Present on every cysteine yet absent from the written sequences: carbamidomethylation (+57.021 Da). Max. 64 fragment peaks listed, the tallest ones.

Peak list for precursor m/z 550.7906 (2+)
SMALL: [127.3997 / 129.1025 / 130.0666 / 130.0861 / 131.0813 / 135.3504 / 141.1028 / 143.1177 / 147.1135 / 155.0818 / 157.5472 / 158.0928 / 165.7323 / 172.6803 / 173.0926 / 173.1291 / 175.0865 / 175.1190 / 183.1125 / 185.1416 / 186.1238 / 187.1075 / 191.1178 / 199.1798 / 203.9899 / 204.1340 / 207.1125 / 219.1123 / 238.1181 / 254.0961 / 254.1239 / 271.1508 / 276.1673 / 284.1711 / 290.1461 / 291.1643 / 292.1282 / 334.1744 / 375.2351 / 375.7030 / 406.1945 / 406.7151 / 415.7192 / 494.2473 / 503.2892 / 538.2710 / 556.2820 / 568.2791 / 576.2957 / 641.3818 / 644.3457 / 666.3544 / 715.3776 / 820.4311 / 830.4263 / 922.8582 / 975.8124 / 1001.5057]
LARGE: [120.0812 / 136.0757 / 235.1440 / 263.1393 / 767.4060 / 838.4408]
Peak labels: {"175.12": "y1", "276.17": "y2", "375.24": "y3", "503.29": "y4", "666.35": "y5", "767.41": "y6", "838.44": "y7", "1001.51": "y8", "263.14": "b2", "334.17": "b3", "158.09": "y1-NH3", "820.43": "y7-H2O", "235.14": "a2", "155.08": "internal AT-H2O", "173.09": "internal AT", "292.13": "internal YQ", "136.08": "imm(Y)"}
Potential peptides:
- VYATYQVTR	almost certain, 99%
Monoisotopic mass: 1099.5662 Da
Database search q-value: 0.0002
Order not fixed by the main ion series: none

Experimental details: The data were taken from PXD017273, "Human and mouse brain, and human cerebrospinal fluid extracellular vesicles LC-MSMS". The study covers Homo sapiens and Mus musculus. The study develops and quality-controls protocols for separating extracellular vesicles from human and mouse brain tissue and from human cerebrospinal fluid, characterising them biophysically and by proteomics. This deposited run covers the proteome of extracellular vesicles isolated from human cerebrospinal fluid. CSF EVs isolated with MagCapture Exosome Isolation Kit PS; short SDS-PAGE run, in-gel trypsin digestion; NanoAcquity nanoLC on Magic C18AQ, 60 min gradient; Q Exactive positive ESI, top-10 DDA HCD. The sample: material: cerebrospinal fluid extracellular vesicles; extract: phosphatidylserine affinity capture (MagCapture), in-gel digestion. Proteins were digested with trypsin. Spectra were recorded on Q Exactive HF using HCD fragmentation.